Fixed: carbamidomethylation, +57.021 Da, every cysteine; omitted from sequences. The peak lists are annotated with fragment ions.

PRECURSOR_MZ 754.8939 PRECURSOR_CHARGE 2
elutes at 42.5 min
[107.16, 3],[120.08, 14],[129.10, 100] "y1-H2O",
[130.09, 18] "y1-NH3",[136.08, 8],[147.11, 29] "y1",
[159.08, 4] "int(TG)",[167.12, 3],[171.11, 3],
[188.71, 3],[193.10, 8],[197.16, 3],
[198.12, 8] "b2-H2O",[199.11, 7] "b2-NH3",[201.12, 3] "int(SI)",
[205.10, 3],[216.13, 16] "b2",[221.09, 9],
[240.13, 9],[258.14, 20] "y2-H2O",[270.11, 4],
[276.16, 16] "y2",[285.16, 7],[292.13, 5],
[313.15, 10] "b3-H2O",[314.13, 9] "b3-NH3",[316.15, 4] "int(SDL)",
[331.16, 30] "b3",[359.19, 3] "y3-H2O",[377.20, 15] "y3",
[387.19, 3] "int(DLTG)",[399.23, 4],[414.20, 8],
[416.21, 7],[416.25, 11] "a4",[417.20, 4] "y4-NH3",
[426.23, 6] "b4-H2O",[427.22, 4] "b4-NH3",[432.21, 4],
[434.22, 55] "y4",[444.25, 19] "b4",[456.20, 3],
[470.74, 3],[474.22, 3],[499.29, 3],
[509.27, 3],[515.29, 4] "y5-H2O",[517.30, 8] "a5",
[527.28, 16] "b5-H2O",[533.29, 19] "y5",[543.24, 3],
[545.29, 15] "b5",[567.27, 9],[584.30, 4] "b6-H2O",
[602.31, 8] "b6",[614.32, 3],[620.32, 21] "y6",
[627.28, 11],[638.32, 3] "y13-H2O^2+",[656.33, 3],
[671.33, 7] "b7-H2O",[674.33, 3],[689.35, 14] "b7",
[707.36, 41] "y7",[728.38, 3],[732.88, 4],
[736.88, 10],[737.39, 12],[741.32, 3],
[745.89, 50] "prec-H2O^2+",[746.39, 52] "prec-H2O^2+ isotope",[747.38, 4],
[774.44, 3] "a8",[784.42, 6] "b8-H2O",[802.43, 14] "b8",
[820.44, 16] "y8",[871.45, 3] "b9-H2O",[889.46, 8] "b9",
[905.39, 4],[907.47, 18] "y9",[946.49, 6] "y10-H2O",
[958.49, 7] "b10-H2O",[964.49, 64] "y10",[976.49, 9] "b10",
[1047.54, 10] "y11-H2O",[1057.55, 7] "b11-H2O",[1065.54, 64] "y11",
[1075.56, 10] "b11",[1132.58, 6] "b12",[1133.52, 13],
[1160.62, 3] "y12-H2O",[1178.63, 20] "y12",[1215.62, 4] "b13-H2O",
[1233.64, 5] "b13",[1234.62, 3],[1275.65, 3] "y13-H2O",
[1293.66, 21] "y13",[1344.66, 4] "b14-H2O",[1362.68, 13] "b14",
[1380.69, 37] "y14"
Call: KSDLTGSISSVGTEK, 0.99
Modified residues: none | Theoretical neutral mass: 1507.7730 Da | Share of listed intensity explained: 83% | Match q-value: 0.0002 | Protein: Outer membrane protein (PBR_0732, D8DT53) | Position in protein: 115-129 | Stretches of unproven order: none

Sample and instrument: Sample species: Segatella baroniae B14. Conditions of this sample: strain: B14; material: cells; medium: M2-B. Digestion was done with trypsin. The instrument was Q Exactive HF, and the fragmentation method was HCD.